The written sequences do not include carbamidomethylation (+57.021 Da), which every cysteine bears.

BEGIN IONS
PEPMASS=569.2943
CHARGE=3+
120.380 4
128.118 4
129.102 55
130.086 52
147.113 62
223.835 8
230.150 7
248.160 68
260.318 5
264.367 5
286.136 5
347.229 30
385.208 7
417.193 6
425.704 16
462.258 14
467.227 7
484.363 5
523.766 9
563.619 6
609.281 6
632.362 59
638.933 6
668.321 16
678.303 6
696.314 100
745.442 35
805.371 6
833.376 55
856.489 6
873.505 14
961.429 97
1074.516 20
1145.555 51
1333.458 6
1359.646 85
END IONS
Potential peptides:
* RGYTMSHQIAVDVTK	0.99
PTMs: none | Molecular formula: C73H120N22O23S | Monoisotopic mass: 1704.8617 Da | Precursor error: -0.4 ppm | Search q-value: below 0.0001 | Protein: Serine hydroxymethyltransferase (glyA, A0A060HMT8) | Species: Nitrososphaera viennensis | Stretches of unproven order: R1-M5
Interpreted peaks:
mz,ion
129.102,y1-H2O
130.086,y1-NH3
147.113,y1
230.150,y2-H2O
248.160,y2
347.229,y3
385.208,AVDV internal
417.193,b7 2+
462.258,y4
563.619,p-NH3 3+
609.281,b5
632.362,y6
668.321,a6
678.303,b6-H2O
696.314,b6
745.442,y7
833.376,b7
856.489,y8-NH3
873.505,y8
961.429,b8
1074.516,b9
1145.555,b10
1359.646,b12

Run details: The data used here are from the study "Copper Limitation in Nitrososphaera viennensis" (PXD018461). Organism(s): Nitrososphaera viennensis EN76. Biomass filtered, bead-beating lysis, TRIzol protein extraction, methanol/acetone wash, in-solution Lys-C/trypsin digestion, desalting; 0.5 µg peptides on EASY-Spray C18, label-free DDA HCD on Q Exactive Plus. Recorded for this sample: strain: EN76; material: cells; treatment: copper limitation (TETA chelator); time: 13 days; extract: TRIzol protein extract. The proteins underwent trypsin digestion. Instrument | Q Exactive Plus. Fragments with a clear isotope pattern were recalculated as singly charged ions.